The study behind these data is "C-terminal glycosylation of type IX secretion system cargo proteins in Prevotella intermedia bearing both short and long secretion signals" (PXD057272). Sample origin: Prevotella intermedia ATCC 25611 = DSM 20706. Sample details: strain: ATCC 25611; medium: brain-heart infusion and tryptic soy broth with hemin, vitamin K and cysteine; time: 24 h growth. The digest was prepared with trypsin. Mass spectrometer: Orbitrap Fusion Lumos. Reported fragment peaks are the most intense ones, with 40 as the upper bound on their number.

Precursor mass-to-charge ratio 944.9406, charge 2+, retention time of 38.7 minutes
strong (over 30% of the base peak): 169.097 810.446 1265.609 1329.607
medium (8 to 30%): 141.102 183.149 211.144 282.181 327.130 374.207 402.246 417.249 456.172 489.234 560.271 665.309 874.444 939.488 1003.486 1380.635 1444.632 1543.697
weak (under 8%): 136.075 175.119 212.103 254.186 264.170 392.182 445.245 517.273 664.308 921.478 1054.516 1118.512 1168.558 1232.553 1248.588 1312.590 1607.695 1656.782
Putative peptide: APIYDPNDEPLM(ox)DNIR (prob. 98%)
Elemental formula: C81H125N21O29S
Calculated monoisotopic mass: 1887.8673 Da
Backbone bonds with an ion: 12 of 15
Measured neutral mass: 1887.867 Da
Stretches of unproven order: A1-P2, P10-L11, N14-I15
Marked peaks: 175.119 -> y1, 402.246 -> y3, 517.273 -> y4, 664.308 -> y5, 874.444 -> y7, 1003.486 -> y8, 1118.512 -> y9, 1232.553 -> y10, 1329.607 -> y11, 665.309 -> y11²⁺, 1444.632 -> y12, 1607.695 -> y13, 169.097 -> b2, 282.181 -> b3, 445.245 -> b4, 560.271 -> b5, 810.446 -> y7-CH4SO, 939.488 -> y8-CH4SO, 1054.516 -> y9-CH4SO, 1168.558 -> y10-CH4SO, 1265.609 -> y11-CH4SO, 1312.590 -> y11-NH3, 1380.635 -> y12-CH4SO, 1543.697 -> y13-CH4SO, 1656.782 -> y14-CH4SO, 264.170 -> b3-H2O, 141.102 -> a2, 254.186 -> a3, 417.249 -> a4, 183.149 -> internal-PI-CO, 211.144 -> internal-PI, 212.103 -> internal-PN, 327.130 -> internal-DPN, 374.207 -> internal-PIY, 392.182 -> internal-IYD, 456.172 -> internal-PNDE, 489.234 -> internal-PIYD, 136.075 -> imm. Y